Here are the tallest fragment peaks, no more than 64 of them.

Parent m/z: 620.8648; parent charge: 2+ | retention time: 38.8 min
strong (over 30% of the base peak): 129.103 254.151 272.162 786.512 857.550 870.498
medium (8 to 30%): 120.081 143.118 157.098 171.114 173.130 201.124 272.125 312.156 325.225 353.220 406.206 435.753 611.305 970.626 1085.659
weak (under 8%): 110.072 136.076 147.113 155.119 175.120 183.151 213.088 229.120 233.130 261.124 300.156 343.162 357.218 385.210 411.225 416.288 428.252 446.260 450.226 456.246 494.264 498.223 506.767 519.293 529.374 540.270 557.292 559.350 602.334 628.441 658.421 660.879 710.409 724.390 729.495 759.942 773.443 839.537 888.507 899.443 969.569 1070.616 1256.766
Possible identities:
1. GLTVPDVIDAIK	near certain, 99%
PTMs: none | Formula: C56H97N13O18 | Theoretical neutral mass: 1239.7075 Da | Precursor mass error: +6.1 ppm | Bond coverage: 8 of 11 | Protein match: DNA-directed RNA polymerase subunit Rpo1C (rpo1C, Q6LXI7) | Position in protein: 168-179 | Taxon: Methanococcus maripaludis | Measured neutral mass: 1239.715 Da | Order taken from the database: G1-L2, D9-I11
Ion assignments: {"y1 +K": 147.113, "y4 +DAI": 446.260, "y5 +I": 559.350, "y6 +V": 658.421, "y7 +D": 773.443, "y8 +P": 870.498, "y8^2": 435.753, "y9 +V": 969.569, "y10 +T": 1070.616, "b2 +GL": 171.114, "b3 +T": 272.162, "y1-H2O": 129.103, "y4-H2O": 428.252, "b3-H2O": 254.151, "b4-H2O": 353.220, "a2": 143.118, "internal TV-CO": 173.130, "internal TV": 201.124, "internal PD": 213.088, "internal ID": 229.120, "internal IDA": 300.156, "internal VPD": 312.156, "internal VPDV": 411.225, "internal PDVID": 540.270, "internal PDVIDA": 611.305}

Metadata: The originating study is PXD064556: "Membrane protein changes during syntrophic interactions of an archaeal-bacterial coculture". The study covers Nitratidesulfovibrio vulgaris str. Hildenborough and Methanococcus maripaludis S2. The sample: material: whole cells; medium: CCMA medium, anaerobic, 37 °C; time: stationary phase. Protease: trypsin. The instrument was Orbitrap Exploris 480, and the fragmentation method was HCD.